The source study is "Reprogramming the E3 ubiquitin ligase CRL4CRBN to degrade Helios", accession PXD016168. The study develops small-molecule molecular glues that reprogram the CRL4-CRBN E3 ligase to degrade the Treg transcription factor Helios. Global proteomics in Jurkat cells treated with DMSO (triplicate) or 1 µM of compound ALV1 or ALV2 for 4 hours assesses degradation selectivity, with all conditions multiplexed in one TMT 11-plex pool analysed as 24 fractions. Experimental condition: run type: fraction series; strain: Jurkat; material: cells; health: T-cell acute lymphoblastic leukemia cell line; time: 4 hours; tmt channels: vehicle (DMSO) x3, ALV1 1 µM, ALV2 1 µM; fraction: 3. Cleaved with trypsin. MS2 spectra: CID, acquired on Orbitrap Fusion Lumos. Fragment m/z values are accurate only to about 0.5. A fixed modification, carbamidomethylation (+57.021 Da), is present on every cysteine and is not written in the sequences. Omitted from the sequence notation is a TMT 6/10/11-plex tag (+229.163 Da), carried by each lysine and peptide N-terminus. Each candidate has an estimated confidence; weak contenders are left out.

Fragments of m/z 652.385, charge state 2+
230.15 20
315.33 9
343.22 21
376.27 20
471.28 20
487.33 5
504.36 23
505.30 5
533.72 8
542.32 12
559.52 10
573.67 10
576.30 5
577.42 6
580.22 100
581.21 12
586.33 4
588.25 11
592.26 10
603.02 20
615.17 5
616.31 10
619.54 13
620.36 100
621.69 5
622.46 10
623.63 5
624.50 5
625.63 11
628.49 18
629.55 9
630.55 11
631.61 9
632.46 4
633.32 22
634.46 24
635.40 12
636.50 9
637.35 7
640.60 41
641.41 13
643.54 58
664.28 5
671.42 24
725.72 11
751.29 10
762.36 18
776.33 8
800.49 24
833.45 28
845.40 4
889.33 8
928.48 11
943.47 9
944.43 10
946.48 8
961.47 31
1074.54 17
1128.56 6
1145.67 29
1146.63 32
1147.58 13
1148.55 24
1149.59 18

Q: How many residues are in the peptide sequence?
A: The peptide has 7 residues.

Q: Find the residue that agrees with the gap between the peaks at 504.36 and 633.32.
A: Between the peaks lies a gap of 128.96, matching glutamate (E), for which the residue mass is 129.04.

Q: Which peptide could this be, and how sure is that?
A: LQAEEQK, near certain

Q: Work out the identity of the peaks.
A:
m/z 643.54: precursor-H2O 2+
m/z 961.47: y6
m/z 833.45: y5
m/z 671.42: b4
m/z 800.49: b5
m/z 504.36: y2
m/z 633.32: y3
m/z 343.22: b1
m/z 471.28: b2
m/z 376.27: y1
m/z 762.36: y4
m/z 542.32: b3
m/z 928.48: b6
m/z 616.31: y3-NH3
m/z 944.43: y6-NH3
m/z 315.33: a1
m/z 943.47: y6-H2O
m/z 487.33: y2-NH3
m/z 505.30: y2 isotope

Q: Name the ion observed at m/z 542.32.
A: m/z 542.32 is due to b3, that is, the first 3 residues (LQA), charge 1+.

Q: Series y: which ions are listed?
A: y1, y2, y3, y4, y5 and y6.